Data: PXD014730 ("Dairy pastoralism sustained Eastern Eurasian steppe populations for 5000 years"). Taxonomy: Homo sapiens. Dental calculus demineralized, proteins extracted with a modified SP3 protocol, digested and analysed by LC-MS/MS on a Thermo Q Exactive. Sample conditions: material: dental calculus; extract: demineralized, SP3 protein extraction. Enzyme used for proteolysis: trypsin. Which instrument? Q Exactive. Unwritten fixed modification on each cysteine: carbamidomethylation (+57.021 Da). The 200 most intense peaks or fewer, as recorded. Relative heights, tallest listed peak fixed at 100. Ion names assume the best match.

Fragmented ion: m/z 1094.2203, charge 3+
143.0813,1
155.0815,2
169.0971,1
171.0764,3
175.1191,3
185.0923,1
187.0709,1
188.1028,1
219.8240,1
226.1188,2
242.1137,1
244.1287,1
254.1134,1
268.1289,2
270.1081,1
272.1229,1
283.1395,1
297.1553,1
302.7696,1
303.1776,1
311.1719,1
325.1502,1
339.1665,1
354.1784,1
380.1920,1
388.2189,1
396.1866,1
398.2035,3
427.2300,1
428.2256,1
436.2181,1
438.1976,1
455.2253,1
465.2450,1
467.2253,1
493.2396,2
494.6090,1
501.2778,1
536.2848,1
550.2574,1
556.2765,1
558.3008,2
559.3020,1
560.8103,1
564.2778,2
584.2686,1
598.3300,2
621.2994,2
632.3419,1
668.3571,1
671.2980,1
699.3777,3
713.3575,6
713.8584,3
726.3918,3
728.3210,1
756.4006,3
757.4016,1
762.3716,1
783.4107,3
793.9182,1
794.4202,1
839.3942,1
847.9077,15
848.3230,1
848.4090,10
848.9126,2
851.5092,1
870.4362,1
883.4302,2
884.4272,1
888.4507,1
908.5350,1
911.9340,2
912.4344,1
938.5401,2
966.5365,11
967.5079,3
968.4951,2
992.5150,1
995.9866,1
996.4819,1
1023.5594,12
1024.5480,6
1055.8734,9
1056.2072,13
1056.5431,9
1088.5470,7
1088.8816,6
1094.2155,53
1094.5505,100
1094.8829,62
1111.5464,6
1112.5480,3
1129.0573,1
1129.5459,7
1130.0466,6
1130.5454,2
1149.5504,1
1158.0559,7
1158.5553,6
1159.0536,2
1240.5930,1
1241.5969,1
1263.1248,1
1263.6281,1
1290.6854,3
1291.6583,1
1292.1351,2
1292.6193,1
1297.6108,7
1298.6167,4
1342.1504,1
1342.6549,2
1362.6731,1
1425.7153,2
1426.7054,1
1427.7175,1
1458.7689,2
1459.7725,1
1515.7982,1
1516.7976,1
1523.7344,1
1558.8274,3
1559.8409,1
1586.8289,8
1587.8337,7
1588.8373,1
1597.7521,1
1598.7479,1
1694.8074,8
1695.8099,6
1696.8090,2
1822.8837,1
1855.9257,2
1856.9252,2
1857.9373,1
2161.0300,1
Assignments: 143.08 int. P[Oxidation]G-CO; 155.08 int. GP; 169.10 int. PA; 171.08 int. P[Oxidation]G; 175.12 y(1); 185.09 int. PS; 187.07 int. GE; 226.12 int. GPA; 242.11 int. SGP; 244.13 a(3); 254.11 b(3)-H2O; 268.13 int. GPP[Oxidation]; 270.11 int. PGD; 272.12 b(3); 283.14 int. GPAG; 297.16 int. PAGA; 303.18 y(3); 325.15 int. GPP[Oxidation]G; 339.17 int. P[Oxidation]GPA; 396.19 int. P[Oxidation]GPAG; 398.20 int. PGDK; 427.23 b(9)(2+); 428.23 b(4); 436.22 int. PP[Oxidation]GPA; 455.23 int. PGDKG; 467.23 int. P[Oxidation]GPAGA; 493.24 int. PP[Oxidation]GPAG; 501.28 y(5); 556.28 y(13)(2+); 558.30 y(6); 559.30 y(6) M+1; 560.81 b(12)(2+); 584.27 int. PGDKGE; 598.33 b(6); 699.38 b(7); 713.36 y(16)(2+); 713.86 y(16)(2+) M+1; 726.39 y(8); 756.40 b(8); 757.40 b(8) M+1; 783.41 y(9); 793.92 b(18)(2+); 794.42 b(18)(2+) M+1; 839.39 y(19)-NH3(2+); 847.91 y(19)(2+); 848.41 y(19)(2+) M+1; 848.91 y(19)(2+) M+2; 870.44 y(10); 883.43 y(20)(2+); 911.93 y(21)(2+); 912.43 y(21)(2+) M+1; 938.54 a(10); 966.54 b(10); 992.52 b(22)(2+); 995.99 y(23)(2+); 996.48 y(23)(2+) M+1; 1023.56 b(11); 1055.87 y(36)(3+); 1056.21 y(36)(3+) M+1; 1056.54 y(36)(3+) M+2; 1088.55 parent-NH3(3+); 1088.88 parent-NH3(3+) M+1; 1094.22 parent(3+); 1094.55 parent(3+) M+1; 1094.88 parent(3+) M+2; 1111.55 y(13); 1112.55 y(13) M+1; 1129.06 b(25)(2+); 1129.55 y(26)(2+); 1130.05 y(26)(2+) M+1; 1130.55 y(26)(2+) M+2; 1149.55 y(27)-NH3(2+); 1158.06 y(27)(2+); 1158.56 y(27)(2+) M+1; 1159.05 y(27)(2+) M+2; 1240.59 y(14); 1241.60 y(14) M+1; 1263.12 y(29)(2+); 1263.63 y(29)(2+) M+1; 1290.69 b(14); 1297.61 y(15); 1298.62 y(15) M+1; 1342.15 y(31)(2+); 1342.65 y(31)(2+) M+1; 1425.72 y(16); 1458.77 b(16); 1459.77 b(16) M+1; 1515.80 b(17); 1516.80 b(17) M+1; 1558.83 a(18); 1559.84 a(18) M+1; 1586.83 b(18); 1587.83 b(18) M+1; 1588.84 b(18) M+2; 1597.75 y(18); 1598.75 y(18) M+1; 1694.81 y(19); 1695.81 y(19) M+1; 1696.81 y(19) M+2; 1822.88 y(21); 1855.93 b(21); 1856.93 b(21) M+1; 1857.94 b(21) M+2; 2161.03 y(25)
Top hit: DGVRGLTGPIGPP[Oxidation]GPAGAPGDKGESGPSGPAGPTGAR, favoured